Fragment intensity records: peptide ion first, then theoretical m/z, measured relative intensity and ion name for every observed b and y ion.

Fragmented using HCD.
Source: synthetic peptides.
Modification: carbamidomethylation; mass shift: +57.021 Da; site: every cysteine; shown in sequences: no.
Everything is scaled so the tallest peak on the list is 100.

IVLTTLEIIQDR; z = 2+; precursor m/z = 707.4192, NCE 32
175.119,22% = y1
213.160,100% = b2
290.146,6% = y2
326.244,16% = b3
418.204,17% = y3
427.292,6% = b4
443.753,1% = y7^2+
494.277,1% = y8^2+
528.339,4% = b5
531.289,31% = y4
641.423,1% = b6
644.373,39% = y5
770.466,2% = b7
773.415,67% = y6
883.550,1% = b8
886.499,49% = y7
987.547,61% = y8
1088.595,78% = y9
1201.679,76% = y10
1300.747,6% = y11

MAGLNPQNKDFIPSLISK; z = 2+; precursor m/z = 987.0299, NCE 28
147.113,10% = y1
203.085,10% = b2
234.145,29% = y2
260.106,20% = b3
347.229,16% = y3
373.190,10% = b4
487.233,18% = b5
547.345,7% = y5
644.398,100% = y6
743.917,38% = y13^2+
800.938,16% = y14^2+
813.919,7% = b15^2+
826.388,10% = b8
885.991,14% = y16^2+
904.550,12% = y8
1019.577,10% = y9
1069.510,9% = b10
1216.578,19% = b11
1261.715,9% = y11
1329.662,61% = b12
1389.774,7% = y12
1486.826,40% = y13
1513.747,6% = b14

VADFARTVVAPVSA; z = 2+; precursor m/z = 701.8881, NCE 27
171.113,4% = b2
177.087,27% = y2
276.155,2% = y3
286.140,11% = b3
373.208,53% = y4
430.735,6% = b8^2+
444.245,21% = y5
480.269,7% = b9^2+
504.245,1% = b5
515.788,14% = b10^2+
543.314,1% = y6
564.314,21% = b11^2+
613.848,2% = b12^2+
657.364,4% = b13^2+
660.346,1% = b6
761.394,2% = b7
860.462,13% = b8
899.531,2% = y9
959.531,38% = b9
970.568,2% = y10
1030.568,100% = b10
1117.636,1% = y11
1226.689,21% = b12
1232.663,2% = y12

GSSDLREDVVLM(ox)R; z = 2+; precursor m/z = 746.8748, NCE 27
175.119,11% = y1
435.238,3% = y3
573.819,100% = y9^2+
616.305,3% = b6
633.375,24% = y5
860.374,34% = b8
877.445,5% = y7
959.443,6% = b9
1058.511,9% = b10
1171.595,7% = b11
1318.631,2% = b12

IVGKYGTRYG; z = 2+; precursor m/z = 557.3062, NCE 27
213.160,28% = b2
239.103,1% = y2
270.181,5% = b3
395.204,2% = y3
398.276,8% = b4
422.719,14% = y7^2+
438.259,6% = b8^2+
451.230,100% = y8^2+
496.251,3% = y4
500.764,58% = y9^2+
519.790,3% = b9^2+
553.273,40% = y5
561.340,11% = b5
618.361,1% = b6
716.336,78% = y6
844.431,5% = y7
901.453,77% = y8
1000.521,7% = y9

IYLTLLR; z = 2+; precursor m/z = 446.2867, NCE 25
175.119,2% = y1
251.671,1% = y4^2+
277.155,29% = b2
288.203,2% = y2
308.213,1% = y5^2+
389.745,1% = y6^2+
390.239,2% = b3
401.287,5% = y3
491.286,1% = b4
502.335,29% = y4
604.370,1% = b5
615.419,100% = y5
778.482,32% = y6

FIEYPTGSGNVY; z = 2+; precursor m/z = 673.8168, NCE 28
182.081,100% = y1
261.160,59% = b2
281.150,17% = y2
390.202,69% = b3
553.266,27% = b4
596.267,10% = y6
697.315,4% = y7
751.366,9% = b6
794.368,56% = y8
808.388,7% = b7
895.420,13% = b8
952.441,16% = b9
957.431,12% = y9
1066.484,64% = b10
1165.552,28% = b11

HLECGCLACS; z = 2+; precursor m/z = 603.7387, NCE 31
106.050,4% = y1
251.150,12% = b2
266.081,84% = y2
299.126,3% = b5^2+
337.118,9% = y3
379.141,12% = b6^2+
380.193,5% = b3
435.683,10% = b7^2+
471.202,6% = b8^2+
540.224,10% = b4
597.245,10% = b5
757.276,59% = b6
870.360,56% = b7
941.397,100% = b8
1101.427,5% = b9

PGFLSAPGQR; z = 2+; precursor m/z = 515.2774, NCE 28
155.081,46% = b2
175.119,8% = y1
302.150,59% = b3
415.234,21% = b4
438.240,5% = y8^2+
457.252,56% = y4
502.266,10% = b5
528.289,38% = y5
573.303,7% = b6
615.321,100% = y6
670.356,7% = b7
728.405,52% = y7
875.473,24% = y8
932.495,34% = y9

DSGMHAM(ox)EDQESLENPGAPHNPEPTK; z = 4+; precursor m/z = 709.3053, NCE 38
147.113,30% = y1
173.110,4% = y3^2+
203.066,19% = b2
248.160,18% = y2
260.088,7% = b3
345.213,100% = y3
411.709,12% = y7^2+
438.155,8% = b8^2+
460.235,33% = y8^2+
495.668,19% = b9^2+
495.754,6% = y9^2+
524.265,10% = y10^2+
528.187,31% = b5
559.698,10% = b10^2+
571.309,65% = y5
572.791,98% = y11^2+
599.224,36% = b6
624.219,5% = b11^2+
629.812,12% = y12^2+
685.352,35% = y6
694.334,4% = y13^2+
724.277,6% = b13^2+
746.260,26% = b7
822.410,14% = y7
875.302,22% = b8
919.463,96% = y8
990.500,7% = y9
1047.522,16% = y10
1118.388,9% = b10
1144.575,44% = y11
1247.430,4% = b11
1258.617,8% = y12
1334.462,4% = b12